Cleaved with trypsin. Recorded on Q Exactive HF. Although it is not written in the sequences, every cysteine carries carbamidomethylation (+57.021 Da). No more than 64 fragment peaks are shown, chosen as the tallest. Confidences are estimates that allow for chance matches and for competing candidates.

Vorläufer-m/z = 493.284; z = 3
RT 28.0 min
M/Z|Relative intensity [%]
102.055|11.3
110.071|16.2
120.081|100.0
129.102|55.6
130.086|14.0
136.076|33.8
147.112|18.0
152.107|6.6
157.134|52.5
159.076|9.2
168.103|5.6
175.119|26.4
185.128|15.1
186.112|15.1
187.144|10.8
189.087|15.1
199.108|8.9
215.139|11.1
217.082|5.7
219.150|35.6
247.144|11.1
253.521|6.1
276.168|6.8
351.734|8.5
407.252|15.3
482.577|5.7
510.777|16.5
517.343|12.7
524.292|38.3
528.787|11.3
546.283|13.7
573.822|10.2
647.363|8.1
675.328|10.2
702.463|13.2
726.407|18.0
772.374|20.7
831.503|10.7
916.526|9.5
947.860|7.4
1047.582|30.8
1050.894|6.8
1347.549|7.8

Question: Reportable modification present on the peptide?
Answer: Modifications to report: none.

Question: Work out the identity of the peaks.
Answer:
ion	m/z
y1 +R	175.12
y2 +T	276.17
y4 +KL	517.34
y6 +GK	702.46
y6(2+)	351.73
y7 +E	831.50
y9 +SE	1047.58
y9(2+)	524.29
y10(2+) +V	573.82
y11(2+) +F	647.36
b2 +AL	185.13
y7-18(2+)	407.25
a2	157.13
LT-28 internal	187.14
SE-28 internal	189.09
LT internal	215.14
SE internal	217.08
FV-28 internal	219.15
FV internal	247.14
imm. E	102.06
imm. F	120.08

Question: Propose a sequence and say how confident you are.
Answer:
1. ALFVSEEGKKLTR [high, 99%]

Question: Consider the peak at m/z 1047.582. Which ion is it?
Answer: What appears at m/z 1047.582 is y9, namely the last 9 residues (SEEGKKLTR), charge 1+.

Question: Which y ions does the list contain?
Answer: y1, y2, y4, y6, y7, y9, y10 and y11.

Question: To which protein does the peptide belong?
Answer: Complement C2 (Q7TP05, Rattus norvegicus), residues 982 to 994 (not unique: other genes encoding it, 1).

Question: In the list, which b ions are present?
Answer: b2.